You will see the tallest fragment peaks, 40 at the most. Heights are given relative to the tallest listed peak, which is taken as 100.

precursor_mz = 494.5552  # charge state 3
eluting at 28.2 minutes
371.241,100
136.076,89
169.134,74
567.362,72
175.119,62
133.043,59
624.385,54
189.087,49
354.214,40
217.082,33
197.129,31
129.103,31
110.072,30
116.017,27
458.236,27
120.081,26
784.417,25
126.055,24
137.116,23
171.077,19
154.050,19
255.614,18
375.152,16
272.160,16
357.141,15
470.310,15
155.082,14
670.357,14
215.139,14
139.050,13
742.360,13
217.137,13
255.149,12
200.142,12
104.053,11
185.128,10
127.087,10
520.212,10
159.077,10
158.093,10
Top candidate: SEGTYC[+57.0215]C[+57.0215]GPVPVR
Confidence: 0.99
Also possible: -
Modifications: carbamidomethylation on C6 and carbamidomethylation on C7
Elemental formula: C61H96N18O21S2
Calculated monoisotopic mass: 1480.6439 Da
Share of listed intensity explained: 67%
From protein: Protein-glutamine gamma-glutamyltransferase 2 (TGM2, P21980)
Protein's organism: Homo sapiens
Fragment assignments: 371.24 [y3]; 136.08 [imm. Y]; 169.13 [int. PV-CO]; 567.36 [y5]; 175.12 [y1]; 133.04 [imm. C(cam)]; 624.39 [y6]; 189.09 [a2]; 354.21 [y3-NH3]; 217.08 [b2]; 197.13 [int. PV]; 784.42 [y7]; 375.15 [b4]; 357.14 [b4-H2O]; 470.31 [y4]; 155.08 [int. GP]; 127.09 [int. GP-CO]; 159.08 [int. GT]; 158.09 [y1-NH3]

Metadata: Organism of origin: Homo sapiens. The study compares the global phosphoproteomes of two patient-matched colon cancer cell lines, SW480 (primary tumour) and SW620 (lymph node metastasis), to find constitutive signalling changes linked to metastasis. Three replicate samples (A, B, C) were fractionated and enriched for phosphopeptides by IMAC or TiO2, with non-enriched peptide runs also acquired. Cleavage enzyme: trypsin. Fragment ions were generated by HCD.